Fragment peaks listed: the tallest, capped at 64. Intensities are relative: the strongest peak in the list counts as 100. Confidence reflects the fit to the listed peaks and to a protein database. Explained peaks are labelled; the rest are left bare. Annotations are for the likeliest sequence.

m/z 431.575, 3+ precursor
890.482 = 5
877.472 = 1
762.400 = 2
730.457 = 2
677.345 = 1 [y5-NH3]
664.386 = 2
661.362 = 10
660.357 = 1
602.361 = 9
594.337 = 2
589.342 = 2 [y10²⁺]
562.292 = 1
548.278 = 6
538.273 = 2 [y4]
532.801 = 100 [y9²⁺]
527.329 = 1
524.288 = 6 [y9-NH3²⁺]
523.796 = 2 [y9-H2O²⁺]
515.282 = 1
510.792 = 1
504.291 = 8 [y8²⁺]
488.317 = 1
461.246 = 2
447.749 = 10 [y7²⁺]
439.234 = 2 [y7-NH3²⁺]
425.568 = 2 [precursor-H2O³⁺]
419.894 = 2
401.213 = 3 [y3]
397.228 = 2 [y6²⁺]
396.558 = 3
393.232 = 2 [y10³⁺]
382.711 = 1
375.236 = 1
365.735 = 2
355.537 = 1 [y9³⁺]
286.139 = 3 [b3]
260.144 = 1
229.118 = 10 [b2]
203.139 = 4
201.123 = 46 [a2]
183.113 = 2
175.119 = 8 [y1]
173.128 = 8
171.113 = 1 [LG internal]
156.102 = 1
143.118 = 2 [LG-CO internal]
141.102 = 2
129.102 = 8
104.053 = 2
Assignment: DLGLTVRHPER
How sure: 99%
Molecular formula: C55H93N19O17 | Calculated monoisotopic mass: 1291.6997 Da | Cleavages seen: 8 of 10 | Taxon: Akkermansia muciniphila

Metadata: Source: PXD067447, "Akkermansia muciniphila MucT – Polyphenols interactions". Sample source (organism): Akkermansia muciniphila ATCC BAA-835. Cell pellets lysed by sonication in Tris buffer, proteins reduced, alkylated and trypsin digested; peptides analysed by nanoLC-MS/MS on an nLC1000 with an Orbitrap Exploris 480. Sample details: strain: MucT (ATCC BAA-835); material: cells; medium: basal medium; treatment: vehicle control; time: 12 h. Peptides were produced with trypsin as the protease. Fragmentation by HCD; spectra measured on Orbitrap Exploris 480.